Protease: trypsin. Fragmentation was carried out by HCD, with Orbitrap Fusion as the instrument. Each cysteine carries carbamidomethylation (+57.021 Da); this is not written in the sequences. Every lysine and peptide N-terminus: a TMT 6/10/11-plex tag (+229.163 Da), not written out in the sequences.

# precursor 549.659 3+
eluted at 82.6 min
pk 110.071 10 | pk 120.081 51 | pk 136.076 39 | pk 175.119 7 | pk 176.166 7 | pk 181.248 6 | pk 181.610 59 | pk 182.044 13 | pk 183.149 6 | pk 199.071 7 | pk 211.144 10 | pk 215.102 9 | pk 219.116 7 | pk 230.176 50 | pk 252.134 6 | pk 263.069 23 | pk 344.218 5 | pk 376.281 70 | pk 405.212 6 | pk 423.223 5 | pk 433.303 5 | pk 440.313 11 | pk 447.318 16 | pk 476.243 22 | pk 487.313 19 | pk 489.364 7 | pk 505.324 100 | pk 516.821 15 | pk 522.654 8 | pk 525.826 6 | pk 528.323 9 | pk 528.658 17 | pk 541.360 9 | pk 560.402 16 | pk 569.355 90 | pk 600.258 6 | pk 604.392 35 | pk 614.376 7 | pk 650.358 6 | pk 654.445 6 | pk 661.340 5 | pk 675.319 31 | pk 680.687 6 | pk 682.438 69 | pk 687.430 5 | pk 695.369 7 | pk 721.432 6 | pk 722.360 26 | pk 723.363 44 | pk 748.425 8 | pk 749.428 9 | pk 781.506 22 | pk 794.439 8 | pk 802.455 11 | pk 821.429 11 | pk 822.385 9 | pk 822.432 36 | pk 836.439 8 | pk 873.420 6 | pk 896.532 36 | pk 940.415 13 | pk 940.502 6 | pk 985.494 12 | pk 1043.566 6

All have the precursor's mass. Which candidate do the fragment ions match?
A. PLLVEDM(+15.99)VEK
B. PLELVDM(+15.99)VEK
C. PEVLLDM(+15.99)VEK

The peptide is PLELVDM(+15.99)VEK (B).

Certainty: secure
Peak annotations:
376.281: y1
440.313: b2
487.313: y2-H2O
505.324: y2
528.323: precursor-CH4SO^3
541.360: a3
569.355: b3
604.392: y3
654.445: a4
682.438: b4
687.430: y4-CH4SO
781.506: b5
802.455: y5-CH4SO
896.532: b6
1043.566: b7